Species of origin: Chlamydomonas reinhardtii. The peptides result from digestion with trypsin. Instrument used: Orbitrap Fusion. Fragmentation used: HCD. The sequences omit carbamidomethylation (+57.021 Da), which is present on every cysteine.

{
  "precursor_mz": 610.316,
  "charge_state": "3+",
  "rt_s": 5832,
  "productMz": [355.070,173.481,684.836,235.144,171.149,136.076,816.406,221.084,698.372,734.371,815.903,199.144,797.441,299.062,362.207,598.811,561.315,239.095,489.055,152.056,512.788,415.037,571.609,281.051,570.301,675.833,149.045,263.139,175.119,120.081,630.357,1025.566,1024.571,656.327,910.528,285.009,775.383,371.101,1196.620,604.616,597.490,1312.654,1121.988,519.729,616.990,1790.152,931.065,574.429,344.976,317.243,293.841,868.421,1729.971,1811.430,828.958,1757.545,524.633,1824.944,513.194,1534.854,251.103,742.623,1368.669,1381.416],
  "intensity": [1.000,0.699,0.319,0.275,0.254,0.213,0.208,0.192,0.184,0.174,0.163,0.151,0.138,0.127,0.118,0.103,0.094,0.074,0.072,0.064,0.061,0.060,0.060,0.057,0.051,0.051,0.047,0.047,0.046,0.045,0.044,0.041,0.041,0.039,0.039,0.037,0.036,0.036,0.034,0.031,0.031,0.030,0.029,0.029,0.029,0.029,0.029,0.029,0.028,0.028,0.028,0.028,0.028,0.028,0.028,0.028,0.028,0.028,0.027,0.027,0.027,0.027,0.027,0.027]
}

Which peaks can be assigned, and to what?
Y immonium 136.076, a2 171.149, y1 175.119, b2 199.144, b3 362.207, y8²⁺ 512.788, y4 561.315, y9²⁺ 570.301, y10²⁺ 598.811, y11²⁺ 656.327, y12-H2O²⁺ 675.833, y12²⁺ 684.836, y5 698.372, y13²⁺ 734.371, y6 797.441, y14²⁺ 815.903, y14²⁺ 13C 816.406, y7 910.528, y8 1024.571, y8 13C 1025.566, y10 1196.620, y12 1368.669

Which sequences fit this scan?
VVYVGDGN(+0.98)NIVHSWLR [0.98]

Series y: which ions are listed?
y1, y4, y5, y6, y7, y8, y9, y10, y11, y12, y13 and y14.

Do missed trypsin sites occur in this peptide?
Zero missed sites.

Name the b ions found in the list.
b2 and b3.

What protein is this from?
ornithine carbamoyltransferase (CHLRE_12g489700v5, A8ILJ9), residues 210 to 225.